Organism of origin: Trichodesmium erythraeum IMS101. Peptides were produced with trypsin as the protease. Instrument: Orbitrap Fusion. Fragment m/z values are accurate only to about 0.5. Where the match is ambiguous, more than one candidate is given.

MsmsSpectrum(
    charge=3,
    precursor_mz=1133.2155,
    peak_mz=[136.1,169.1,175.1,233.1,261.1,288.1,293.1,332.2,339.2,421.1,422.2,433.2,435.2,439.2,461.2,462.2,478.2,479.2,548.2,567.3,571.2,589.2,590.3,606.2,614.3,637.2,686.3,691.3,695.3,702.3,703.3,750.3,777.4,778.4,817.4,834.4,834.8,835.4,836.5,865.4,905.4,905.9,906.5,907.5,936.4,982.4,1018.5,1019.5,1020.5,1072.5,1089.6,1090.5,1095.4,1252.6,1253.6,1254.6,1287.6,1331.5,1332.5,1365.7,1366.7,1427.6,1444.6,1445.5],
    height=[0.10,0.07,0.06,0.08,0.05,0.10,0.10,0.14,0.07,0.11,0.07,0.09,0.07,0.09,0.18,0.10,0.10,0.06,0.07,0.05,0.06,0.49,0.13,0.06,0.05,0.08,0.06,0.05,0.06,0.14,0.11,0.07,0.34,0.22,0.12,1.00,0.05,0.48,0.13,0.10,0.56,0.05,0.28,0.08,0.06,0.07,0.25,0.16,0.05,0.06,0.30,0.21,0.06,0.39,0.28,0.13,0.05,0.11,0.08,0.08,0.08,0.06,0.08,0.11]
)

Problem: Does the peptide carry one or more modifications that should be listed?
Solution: No modifications to list.

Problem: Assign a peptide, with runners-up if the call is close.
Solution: IFASEFGDDYDAIPAYEQIYALAGPLQTYR
Estimated confidence: 99%

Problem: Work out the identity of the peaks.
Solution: y1 = 175.1; y3 = 439.2; y4 = 567.3; y6 = 777.4; y7 = 834.4; y8 = 905.4; y9 = 1018.5; y10 = 1089.6; y11 = 1252.6; y12 = 1365.7; b2 = 261.1; b3 = 332.2; b5 = 548.2; b6 = 695.3; b9 = 982.4; b12 = 1331.5; b13 = 1444.6; y3-18 = 421.1; y7-17 = 817.4; y10-17 = 1072.5; a2 = 233.1; immonium Y = 136.1; y9+i = 1019.5; y10+i = 1090.5; y11+i = 1253.6; b12+i = 1332.5; y12+i = 1366.7

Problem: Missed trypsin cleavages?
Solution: No missed sites.

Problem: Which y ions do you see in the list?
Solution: y1, y3, y4, y6, y7, y8, y9, y10, y11 and y12.

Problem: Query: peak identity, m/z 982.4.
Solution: m/z 982.4 is labelled b9, which refers to the first 9 residues (IFASEFGDD), charge 1+.

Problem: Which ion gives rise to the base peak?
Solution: m/z 834.4 represents y7, namely the last 7 residues (GPLQTYR), charge 1+.